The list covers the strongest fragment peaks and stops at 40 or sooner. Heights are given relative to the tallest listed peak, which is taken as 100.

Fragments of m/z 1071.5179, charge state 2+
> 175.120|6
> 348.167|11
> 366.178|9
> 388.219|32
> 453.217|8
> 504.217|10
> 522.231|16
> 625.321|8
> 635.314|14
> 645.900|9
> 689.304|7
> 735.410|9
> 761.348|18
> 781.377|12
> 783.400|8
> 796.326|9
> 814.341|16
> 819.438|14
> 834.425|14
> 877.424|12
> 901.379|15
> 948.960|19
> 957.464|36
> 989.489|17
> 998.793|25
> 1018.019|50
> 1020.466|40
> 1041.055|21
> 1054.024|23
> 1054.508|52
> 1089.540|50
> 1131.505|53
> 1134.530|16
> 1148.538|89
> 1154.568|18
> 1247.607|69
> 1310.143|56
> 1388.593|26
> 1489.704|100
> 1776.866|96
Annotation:
y1	175.120
y7	834.425
y9	1020.466
y10	1148.538
y11	1247.607
y13	1489.704
y16	1776.866
y17^2	957.464
b3	366.178
b4	453.217
b7	781.377
y10-NH3	1131.505
y17-NH3^2	948.960
b3-H2O	348.167
b5-H2O	522.231
b6-H2O	635.314
b8-H2O	877.424
Leading candidate: EVHSSIQNVQGEMQTALDR (almost certain)
Chemical formula: C87H144N28O33S
Monoisotopic mass: 2141.0171 Da
Bond coverage: 10 of 18
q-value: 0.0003
Protein: Myosin heavy chain, putative (BN1205_040020, B9QL03)

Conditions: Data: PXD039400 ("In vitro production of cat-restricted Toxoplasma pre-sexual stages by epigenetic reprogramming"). The study's record names Homo sapiens and Toxoplasma gondii RH. Experimental condition: strain: RH AP2XII-1 mAID / AP2XI-2 mAID; material: infected human foreskin fibroblast cells; genotype: AP2XII-1 and AP2XI-2 conditional double knockdown (auxin-inducible degron); treatment: indole-3-acetic acid (AP2 depletion); time: 48 h; medium: DMEM with 10% fetal bovine serum. Proteins were subjected to digestion with trypsin. MS/MS acquired on Q Exactive HF.